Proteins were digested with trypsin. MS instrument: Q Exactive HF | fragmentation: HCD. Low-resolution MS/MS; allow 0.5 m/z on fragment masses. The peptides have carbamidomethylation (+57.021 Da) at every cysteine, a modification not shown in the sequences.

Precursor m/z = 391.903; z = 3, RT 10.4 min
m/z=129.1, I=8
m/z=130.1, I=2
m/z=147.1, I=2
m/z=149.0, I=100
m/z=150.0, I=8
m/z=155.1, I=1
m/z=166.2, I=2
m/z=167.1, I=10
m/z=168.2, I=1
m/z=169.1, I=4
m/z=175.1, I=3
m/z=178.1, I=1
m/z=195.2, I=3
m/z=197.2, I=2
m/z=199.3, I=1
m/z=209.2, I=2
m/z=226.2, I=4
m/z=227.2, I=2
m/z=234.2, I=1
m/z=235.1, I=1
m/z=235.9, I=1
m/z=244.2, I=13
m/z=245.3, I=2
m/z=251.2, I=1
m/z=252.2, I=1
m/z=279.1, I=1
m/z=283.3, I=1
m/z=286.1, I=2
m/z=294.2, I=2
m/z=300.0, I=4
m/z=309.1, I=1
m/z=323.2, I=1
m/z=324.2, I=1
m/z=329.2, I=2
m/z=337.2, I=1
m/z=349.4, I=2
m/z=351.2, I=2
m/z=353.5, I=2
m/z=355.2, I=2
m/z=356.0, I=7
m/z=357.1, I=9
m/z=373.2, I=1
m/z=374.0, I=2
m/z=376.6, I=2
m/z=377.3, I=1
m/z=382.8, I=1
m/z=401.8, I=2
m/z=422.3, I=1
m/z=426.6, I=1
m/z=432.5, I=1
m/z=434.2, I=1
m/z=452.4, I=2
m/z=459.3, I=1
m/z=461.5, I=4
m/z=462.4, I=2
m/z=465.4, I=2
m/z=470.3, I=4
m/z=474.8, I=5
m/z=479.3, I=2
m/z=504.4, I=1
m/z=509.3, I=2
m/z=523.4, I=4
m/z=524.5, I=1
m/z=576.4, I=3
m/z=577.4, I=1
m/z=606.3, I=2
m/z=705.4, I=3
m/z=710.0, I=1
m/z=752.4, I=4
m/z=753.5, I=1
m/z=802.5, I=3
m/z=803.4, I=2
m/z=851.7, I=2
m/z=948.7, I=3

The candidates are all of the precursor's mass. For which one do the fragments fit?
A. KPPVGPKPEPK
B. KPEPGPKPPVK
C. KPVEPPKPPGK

A
Matched b and y fragment ions: 19 for A, 10 for B and 7 for C.

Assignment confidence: 0.99
What each peak is: 147.1 y1, 244.2 y2, 470.3 y4, 752.4 y7, 948.7 y9, 474.8 y9++, 523.4 y10++, 576.4 b6, 129.1 y1-H2O, 577.4 b6 isotope, 753.5 y7 isotope